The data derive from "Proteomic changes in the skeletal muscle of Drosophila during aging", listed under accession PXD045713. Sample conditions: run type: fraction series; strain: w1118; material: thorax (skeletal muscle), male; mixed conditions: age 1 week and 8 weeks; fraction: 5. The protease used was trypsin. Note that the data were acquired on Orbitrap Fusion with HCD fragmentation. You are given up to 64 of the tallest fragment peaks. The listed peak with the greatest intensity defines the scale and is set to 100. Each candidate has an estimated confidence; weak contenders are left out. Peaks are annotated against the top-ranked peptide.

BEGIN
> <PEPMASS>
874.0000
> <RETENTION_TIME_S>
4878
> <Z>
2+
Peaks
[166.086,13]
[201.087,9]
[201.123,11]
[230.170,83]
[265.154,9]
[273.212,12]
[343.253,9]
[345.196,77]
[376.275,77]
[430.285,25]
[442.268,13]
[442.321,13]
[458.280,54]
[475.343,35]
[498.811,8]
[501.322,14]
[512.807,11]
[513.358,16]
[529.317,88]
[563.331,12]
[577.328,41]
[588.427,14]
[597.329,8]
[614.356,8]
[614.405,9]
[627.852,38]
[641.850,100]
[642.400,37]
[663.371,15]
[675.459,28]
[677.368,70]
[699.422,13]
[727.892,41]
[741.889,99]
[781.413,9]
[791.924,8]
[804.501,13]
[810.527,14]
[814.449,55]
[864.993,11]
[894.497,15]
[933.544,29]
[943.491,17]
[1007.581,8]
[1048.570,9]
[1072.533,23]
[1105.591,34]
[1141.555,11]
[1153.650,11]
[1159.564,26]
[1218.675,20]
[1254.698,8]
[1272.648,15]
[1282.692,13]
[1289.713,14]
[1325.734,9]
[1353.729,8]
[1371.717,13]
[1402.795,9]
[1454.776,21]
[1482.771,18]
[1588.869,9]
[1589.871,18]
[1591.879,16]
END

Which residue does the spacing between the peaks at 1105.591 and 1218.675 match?
The difference is 113.084, which corresponds to leucine or isoleucine (L/I), residue mass 113.084.

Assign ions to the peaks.
  376.28 y1
  475.34 y2
  588.43 y3
  675.46 y4
  804.50 y5
  933.54 y6
  1048.57 y7
  1105.59 y8
  1218.68 y9
  1289.71 y10
  1402.80 y11
  345.20 b1
  458.28 b2
  529.32 b3
  642.40 b4
  699.42 b5
  814.45 b6
  943.49 b7
  1072.53 b8
  1159.56 b9
  1272.65 b10
  1371.72 b11
  1141.56 b9-H2O
  430.29 a2
  501.32 a3
  614.41 a4
  864.99 parent-H2O++
  201.12 internal SL
  230.17 cleaved tag

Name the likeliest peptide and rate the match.
1. (+229.16)-DLALGDEESLVK(+229.16)	0.99

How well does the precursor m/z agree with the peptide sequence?
The calculated m/z equals 873.9981; accordingly, the error equals +2.2 ppm.

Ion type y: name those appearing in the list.
y1, y2, y3, y4, y5, y6, y7, y8, y9, y10 and y11.

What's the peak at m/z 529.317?
The identity of the m/z 529.317 peak is b3: the first 3 residues (DLA), charge 1+.

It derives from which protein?
Endoribonuclease Dcr-2 (Dcr-2, A1ZAW0), residues 1309 to 1320; it is shared, with other genes numbering 1.